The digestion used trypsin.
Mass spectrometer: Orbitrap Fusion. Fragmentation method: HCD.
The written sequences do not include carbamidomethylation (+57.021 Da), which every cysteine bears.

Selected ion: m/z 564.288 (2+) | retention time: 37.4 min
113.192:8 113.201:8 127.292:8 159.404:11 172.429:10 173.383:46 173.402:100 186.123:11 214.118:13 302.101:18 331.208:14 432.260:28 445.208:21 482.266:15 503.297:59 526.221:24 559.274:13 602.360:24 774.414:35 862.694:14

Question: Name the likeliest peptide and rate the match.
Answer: [-17.0265]-QLEGDVATGVR
Posterior probability: 99%
Runners-up: none found

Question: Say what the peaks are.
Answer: 331.208 y3 | 432.260 y4 | 503.297 y5 | 602.360 y6 | 774.414 y8 | 526.221 b5 | 302.101 int(EGD)